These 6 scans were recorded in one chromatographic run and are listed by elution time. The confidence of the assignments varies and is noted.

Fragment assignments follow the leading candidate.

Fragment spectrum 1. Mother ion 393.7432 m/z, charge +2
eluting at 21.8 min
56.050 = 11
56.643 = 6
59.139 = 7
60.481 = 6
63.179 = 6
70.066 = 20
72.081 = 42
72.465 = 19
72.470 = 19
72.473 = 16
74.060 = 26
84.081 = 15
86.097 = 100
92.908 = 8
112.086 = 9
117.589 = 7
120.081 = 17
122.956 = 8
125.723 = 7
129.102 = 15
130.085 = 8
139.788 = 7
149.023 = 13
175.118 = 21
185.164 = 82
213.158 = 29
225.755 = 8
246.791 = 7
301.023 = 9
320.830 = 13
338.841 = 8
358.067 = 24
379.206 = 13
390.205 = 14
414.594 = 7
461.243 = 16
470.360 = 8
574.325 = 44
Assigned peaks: {"175.12": "y1 +R", "390.21": "y4 +TGG", "461.24": "y5 +A", "574.33": "y6 +L", "213.16": "b2 +LV", "185.16": "a2", "72.08": "Imm-V", "74.06": "Imm-T", "86.10": "Imm-L/I", "112.09": "Imm-R-NH3"}
Peptide call: LVLATGGR [0.55]; else VILAQSR [0.20]
The fragments do not clearly separate these candidates.
Precursor neutral mass: 785.472 Da

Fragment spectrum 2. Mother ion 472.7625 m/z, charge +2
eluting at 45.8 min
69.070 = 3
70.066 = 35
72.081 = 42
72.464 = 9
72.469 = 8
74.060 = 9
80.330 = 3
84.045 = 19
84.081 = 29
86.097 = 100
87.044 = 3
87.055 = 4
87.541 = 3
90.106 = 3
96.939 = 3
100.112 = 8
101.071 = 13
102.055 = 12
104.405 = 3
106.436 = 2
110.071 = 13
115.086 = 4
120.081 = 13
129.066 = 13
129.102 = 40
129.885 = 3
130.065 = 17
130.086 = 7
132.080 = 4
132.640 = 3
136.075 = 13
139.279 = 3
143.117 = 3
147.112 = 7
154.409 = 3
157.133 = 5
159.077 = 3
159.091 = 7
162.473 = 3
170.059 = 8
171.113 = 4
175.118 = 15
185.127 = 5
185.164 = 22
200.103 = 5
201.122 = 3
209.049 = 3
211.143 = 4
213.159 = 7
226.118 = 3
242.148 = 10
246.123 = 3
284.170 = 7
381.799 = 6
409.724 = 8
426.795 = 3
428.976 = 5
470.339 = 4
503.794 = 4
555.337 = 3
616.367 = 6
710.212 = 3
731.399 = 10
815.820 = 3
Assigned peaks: nothing assigned
Peptide call: no reliable match
Precursor neutral mass: 943.510 Da

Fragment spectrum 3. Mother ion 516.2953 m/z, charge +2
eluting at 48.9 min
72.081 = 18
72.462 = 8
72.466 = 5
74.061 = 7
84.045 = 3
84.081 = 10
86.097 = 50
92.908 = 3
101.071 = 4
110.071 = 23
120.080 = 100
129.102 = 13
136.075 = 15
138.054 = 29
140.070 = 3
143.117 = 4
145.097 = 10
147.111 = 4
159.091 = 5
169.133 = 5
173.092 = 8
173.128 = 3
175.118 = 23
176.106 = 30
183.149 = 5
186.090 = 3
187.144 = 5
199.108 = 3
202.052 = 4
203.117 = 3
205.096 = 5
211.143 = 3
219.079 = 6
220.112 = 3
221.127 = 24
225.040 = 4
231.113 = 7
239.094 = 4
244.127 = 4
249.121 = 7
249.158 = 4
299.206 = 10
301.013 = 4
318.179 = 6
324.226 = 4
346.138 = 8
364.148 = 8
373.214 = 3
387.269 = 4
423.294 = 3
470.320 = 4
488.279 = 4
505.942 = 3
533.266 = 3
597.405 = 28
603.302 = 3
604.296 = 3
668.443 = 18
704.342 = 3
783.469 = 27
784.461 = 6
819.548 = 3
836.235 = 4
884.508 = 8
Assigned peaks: nothing assigned
Peptide call: no confident match
Precursor neutral mass: 1030.576 Da

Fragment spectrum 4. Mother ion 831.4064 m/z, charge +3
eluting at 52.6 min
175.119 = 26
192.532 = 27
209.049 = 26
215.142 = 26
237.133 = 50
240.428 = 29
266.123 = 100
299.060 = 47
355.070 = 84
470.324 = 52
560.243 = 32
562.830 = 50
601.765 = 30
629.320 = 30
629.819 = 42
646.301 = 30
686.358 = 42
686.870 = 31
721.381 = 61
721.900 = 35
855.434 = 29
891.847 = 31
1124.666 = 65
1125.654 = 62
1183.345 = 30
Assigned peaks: nothing assigned
Peptide call: no peptide assigned
Precursor neutral mass: 2491.197 Da

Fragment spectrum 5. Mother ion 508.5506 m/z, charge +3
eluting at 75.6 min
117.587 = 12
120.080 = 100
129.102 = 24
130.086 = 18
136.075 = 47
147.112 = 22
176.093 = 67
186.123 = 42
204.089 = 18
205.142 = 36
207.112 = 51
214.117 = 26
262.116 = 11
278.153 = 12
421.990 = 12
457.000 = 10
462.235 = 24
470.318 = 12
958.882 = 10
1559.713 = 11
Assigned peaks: nothing assigned
Peptide call: no reliable match
Precursor neutral mass: 1522.630 Da

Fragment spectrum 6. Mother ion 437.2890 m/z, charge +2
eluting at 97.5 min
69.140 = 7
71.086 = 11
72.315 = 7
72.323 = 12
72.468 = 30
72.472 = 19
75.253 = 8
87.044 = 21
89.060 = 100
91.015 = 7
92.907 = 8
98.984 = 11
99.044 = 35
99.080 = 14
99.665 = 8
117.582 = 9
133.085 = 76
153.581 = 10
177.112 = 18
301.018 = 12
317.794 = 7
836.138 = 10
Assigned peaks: nothing assigned
Peptide call: unidentified
Precursor neutral mass: 872.563 Da

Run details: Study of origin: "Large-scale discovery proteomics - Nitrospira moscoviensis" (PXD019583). Taxonomy: Nitrospira moscoviensis. Recorded for this sample: run type: fraction series; strain: M-1; genome: NZ_CP011801.1; material: cells; medium: NOB mineral salts medium with nitrite; setting: membrane bioreactor, steady state; extract: soluble protein fraction, high pH reversed-phase fractionated; fraction: high pH fraction 5. Digested with trypsin. The instrument used was Q Exactive.